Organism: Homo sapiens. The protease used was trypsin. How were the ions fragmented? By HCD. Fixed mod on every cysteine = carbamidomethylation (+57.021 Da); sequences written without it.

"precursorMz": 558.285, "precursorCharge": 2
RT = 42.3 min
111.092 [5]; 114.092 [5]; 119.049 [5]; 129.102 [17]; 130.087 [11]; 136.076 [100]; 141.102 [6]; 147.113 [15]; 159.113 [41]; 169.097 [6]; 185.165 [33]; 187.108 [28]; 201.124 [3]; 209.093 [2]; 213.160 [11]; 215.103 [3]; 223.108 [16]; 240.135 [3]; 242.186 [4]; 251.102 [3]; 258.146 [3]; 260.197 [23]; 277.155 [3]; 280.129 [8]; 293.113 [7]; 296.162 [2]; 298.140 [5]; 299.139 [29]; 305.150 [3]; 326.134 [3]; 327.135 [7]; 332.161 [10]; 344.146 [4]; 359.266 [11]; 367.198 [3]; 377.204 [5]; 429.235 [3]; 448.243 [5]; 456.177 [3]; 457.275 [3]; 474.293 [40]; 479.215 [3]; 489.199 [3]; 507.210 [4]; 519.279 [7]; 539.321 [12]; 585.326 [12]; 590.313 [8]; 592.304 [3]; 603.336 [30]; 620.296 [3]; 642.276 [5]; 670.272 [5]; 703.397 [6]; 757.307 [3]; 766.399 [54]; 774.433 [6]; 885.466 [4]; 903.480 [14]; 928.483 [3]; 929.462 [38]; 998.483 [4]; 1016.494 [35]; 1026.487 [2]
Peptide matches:
1. VSYYEN[Deamidated]VIK, confident
Modified residues: deamidation on N6
Intensity explained: 80%
Backbone bonds with an ion: 8 of 8
Taxon: Homo sapiens
Precursor neutral mass: 1114.555 Da
Fragment matches: 147.113 [y1 +K], 260.197 [y2 +I], 359.266 [y3 +V], 474.293 [y4 +N[Deamidated]], 603.336 [y5 +E], 766.399 [y6 +Y], 929.462 [y7 +Y], 1016.494 [y8 +S], 187.108 [b2 +VS], 642.276 [b5 +YYE], 757.307 [b6 +N[Deamidated]], 129.102 [y1-H2O], 130.087 [y1-NH3], 242.186 [y2-H2O], 585.326 [y5-H2O], 998.483 [y8-H2O], 169.097 [b2-H2O], 332.161 [b3-H2O], 159.113 [a2], 185.165 [internal-VI-CO], 213.160 [internal-VI], 215.103 [internal-N[Deamidated]V], 223.108 [internal-SY-CO], 251.102 [internal-SY], 293.113 [internal-YE], 299.139 [internal-YY-CO], 326.134 [internal-EN[Deamidated]V-H2O], 327.135 [internal-YY], 344.146 [internal-EN[Deamidated]V], 456.177 [internal-YYE], 507.210 [internal-YEN[Deamidated]V], 136.076 [imm. Y]